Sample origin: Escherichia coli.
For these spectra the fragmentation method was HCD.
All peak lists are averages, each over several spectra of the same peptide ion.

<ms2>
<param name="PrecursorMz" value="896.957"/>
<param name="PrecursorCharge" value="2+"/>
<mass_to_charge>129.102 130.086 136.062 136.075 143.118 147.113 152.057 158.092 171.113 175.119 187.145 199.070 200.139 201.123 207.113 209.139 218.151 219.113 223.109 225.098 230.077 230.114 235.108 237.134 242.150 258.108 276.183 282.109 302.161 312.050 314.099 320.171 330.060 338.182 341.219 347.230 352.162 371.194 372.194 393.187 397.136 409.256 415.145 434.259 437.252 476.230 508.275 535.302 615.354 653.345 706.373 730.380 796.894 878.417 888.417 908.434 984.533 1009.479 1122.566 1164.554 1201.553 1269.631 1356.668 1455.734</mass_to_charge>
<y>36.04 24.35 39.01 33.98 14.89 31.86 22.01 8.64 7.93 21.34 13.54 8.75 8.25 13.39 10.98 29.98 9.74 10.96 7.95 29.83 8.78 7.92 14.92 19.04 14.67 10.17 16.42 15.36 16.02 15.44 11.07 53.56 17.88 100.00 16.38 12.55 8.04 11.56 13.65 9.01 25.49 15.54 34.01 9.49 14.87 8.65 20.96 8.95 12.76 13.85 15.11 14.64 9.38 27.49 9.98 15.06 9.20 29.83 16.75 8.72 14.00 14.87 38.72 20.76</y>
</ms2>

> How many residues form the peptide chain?
17 residues long.

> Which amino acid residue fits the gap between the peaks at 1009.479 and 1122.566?
The gap equals 113.087 and corresponds to leucine or isoleucine (L/I), which has a residue mass of 113.084.

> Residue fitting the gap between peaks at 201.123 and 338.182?
The observed gap, 137.059, agrees with the residue mass of histidine (H), 137.059.

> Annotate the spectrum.
147.113 -> y1 | 347.230 -> y3 | 434.259 -> y4 | 535.302 -> y5 | 706.373 -> y7 | 908.434 -> y9 | 1009.479 -> y10 | 1122.566 -> y11 | 1269.631 -> y12 | 1356.668 -> y13 | 1455.734 -> y14 | 796.894 -> y15^2+ | 201.123 -> b2 | 338.182 -> b3 | 437.252 -> b4 | 129.102 -> y1-H2O | 130.086 -> y1-NH3 | 320.171 -> b3-H2O | 653.345 -> b6-H2O | 409.256 -> a4

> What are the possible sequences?
ISHVSFITSDGNTSSLK
Conf.: 99%

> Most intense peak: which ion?
At m/z 338.182: b3, corresponding to the first 3 residues (ISH), charge 1+.

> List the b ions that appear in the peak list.
b2, b3 and b4.